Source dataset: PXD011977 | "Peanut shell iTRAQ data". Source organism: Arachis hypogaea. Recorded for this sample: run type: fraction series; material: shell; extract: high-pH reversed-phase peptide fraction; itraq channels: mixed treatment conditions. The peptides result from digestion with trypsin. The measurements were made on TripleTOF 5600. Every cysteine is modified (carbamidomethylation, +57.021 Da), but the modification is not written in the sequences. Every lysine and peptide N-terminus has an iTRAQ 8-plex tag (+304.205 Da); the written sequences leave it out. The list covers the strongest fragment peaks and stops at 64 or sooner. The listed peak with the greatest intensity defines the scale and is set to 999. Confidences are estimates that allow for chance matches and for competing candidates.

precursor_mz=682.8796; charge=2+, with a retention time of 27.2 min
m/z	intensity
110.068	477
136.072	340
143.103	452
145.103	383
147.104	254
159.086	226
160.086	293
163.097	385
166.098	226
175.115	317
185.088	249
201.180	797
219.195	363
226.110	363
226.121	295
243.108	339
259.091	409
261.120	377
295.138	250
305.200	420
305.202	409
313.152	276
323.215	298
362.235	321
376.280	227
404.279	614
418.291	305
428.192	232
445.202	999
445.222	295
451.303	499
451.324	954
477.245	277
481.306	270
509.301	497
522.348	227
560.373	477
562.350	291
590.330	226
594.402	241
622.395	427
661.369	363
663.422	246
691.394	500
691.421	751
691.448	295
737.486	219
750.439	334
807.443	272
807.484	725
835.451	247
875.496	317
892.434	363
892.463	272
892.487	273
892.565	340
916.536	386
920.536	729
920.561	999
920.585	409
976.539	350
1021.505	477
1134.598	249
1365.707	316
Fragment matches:
mz,ion
243.108,y2-H2O
261.120,y2
362.235,b1
445.202,y4
481.306,a2
509.301,b2
594.402,a3
622.395,b3
750.439,b4
920.561,b6
Likeliest peptide: GFLQGIPSQN [98%]
PTMs: only the fixed ones
Elemental formula: C54[13C]7H97N16[15N]O18
Calculated mass: 1363.7403 Da
Mass error: +3.2 ppm
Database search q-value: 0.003
Taxon: Arachis hypogaea
Observed mass: 1363.745 Da
Order taken from the database: G5-I6, P7-S8, Q9-N10